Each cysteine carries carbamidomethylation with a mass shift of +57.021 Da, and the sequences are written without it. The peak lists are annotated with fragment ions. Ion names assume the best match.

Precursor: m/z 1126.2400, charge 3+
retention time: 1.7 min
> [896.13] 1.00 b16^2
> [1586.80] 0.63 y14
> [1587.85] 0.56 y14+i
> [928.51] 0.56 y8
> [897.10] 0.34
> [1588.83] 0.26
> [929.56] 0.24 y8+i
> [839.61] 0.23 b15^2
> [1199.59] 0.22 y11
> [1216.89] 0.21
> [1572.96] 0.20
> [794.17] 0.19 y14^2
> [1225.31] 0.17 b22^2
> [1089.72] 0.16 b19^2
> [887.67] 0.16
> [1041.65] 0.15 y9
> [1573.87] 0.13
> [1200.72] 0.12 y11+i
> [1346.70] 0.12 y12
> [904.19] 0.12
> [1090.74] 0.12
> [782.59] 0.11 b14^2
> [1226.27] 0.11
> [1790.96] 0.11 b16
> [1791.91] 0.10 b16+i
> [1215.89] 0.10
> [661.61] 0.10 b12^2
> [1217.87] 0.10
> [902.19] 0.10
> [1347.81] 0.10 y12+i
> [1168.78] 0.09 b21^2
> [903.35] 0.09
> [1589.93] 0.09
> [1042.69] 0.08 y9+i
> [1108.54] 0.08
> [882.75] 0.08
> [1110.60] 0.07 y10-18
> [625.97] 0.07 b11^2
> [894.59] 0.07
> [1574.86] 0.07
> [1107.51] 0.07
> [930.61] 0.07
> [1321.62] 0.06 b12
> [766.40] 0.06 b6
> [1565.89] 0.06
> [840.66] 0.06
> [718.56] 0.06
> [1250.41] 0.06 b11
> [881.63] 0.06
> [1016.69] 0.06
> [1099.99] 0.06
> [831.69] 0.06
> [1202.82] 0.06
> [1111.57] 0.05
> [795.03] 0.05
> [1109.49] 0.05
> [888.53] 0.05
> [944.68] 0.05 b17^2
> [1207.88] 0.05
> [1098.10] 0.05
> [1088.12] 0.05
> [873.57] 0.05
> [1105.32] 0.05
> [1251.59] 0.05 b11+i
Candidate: HHQTYVNNANAALENLPE[Methyl]FASLPVEELITK
Chance of being right: 40%
Lower-ranked matches: something else, 60%
Measured neutral mass: 3375.698 Da

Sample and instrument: The sample was digested using trypsin. Data acquired on LTQ Orbitrap Velos. Fragment masses are of low resolution, good to about 0.5 m/z.